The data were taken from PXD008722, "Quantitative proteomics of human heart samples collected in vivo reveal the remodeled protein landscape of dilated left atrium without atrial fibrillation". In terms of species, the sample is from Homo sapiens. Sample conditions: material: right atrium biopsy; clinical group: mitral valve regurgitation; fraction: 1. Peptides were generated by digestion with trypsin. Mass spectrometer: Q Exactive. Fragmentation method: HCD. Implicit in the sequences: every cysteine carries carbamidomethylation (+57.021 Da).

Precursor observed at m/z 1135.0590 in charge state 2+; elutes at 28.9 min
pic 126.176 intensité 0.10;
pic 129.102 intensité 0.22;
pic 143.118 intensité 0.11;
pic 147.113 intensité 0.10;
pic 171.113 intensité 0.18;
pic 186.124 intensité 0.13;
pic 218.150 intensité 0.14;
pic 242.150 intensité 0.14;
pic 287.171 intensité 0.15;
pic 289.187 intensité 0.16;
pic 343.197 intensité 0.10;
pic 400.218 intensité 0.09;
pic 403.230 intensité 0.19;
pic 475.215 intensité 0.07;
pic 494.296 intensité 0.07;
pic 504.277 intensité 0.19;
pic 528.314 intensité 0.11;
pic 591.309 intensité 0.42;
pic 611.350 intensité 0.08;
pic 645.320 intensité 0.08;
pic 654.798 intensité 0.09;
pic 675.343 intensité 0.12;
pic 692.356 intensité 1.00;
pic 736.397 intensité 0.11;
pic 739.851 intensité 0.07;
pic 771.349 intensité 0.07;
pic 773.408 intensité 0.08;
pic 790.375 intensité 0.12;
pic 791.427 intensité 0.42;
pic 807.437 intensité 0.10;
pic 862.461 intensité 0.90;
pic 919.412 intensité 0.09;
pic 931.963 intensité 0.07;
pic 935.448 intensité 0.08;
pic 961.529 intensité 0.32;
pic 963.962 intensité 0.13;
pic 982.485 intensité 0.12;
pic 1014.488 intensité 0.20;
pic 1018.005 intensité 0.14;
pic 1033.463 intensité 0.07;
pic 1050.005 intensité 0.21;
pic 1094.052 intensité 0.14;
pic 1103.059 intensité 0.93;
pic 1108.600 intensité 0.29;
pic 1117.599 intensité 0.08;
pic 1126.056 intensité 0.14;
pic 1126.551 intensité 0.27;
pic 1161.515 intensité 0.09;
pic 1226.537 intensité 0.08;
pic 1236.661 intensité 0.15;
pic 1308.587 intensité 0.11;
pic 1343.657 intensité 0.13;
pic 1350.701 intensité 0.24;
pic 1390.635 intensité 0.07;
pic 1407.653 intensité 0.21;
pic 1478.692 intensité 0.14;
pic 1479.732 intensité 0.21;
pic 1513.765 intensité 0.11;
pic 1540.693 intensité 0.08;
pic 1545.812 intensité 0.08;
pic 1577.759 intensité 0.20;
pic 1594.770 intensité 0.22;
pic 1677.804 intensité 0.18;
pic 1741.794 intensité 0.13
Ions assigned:
129.102  y1-H2O+
143.118  a2+
147.113  y1+
171.113  b2+
186.124  int. GK
218.150  y2+
242.150  b3+
287.171  int. TGK
289.187  y3+
343.197  b4+
400.218  b5+
403.230  y4+
504.277  y5+
528.314  b6+
591.309  y6+
611.350  b7-CH4SO+
654.798  b12++
675.343  b7+
692.356  y7+
739.851  b14++
773.408  y8-H2O+
790.375  b8+
791.427  y8+
862.461  y9+
919.412  b9+
931.963  y18-CH4SO++
935.448  y17++
961.529  y10+
963.962  y18++
982.485  y19-CH4SO++
1014.488  y19++
1018.005  y20-CH4SO++
1033.463  b10+
1050.005  y20++
1103.059  precursor-CH4SO++
1108.600  y11+
1126.056  precursor-H2O++
1126.551  precursor-NH3++
1161.515  b11+
1236.661  y12+
1308.587  b12+
1343.657  b13-CH4SO+
1350.701  y13+
1390.635  b13-NH3+
1407.653  b13+
1478.692  b14+
1479.732  y14+
1513.765  b15-CH4SO+
1577.759  b15+
1594.770  y15+
1677.804  y16-CH4SO+
1741.794  y16+
Top hit: AVATGKM[+15.9949]DENQFVAVTSTNAAK
Estimated confidence: near certain, 99%
Could also be: none close
Modifications: oxidation on M7; Chemical formula: C95H157N27O35S; Theoretical neutral mass: 2268.1056 Da; Mass error: -1.0 ppm; Bond coverage: 20 of 21; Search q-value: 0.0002; Measured neutral mass: 2268.103 Da; Order not shown by the fragments: A1-V2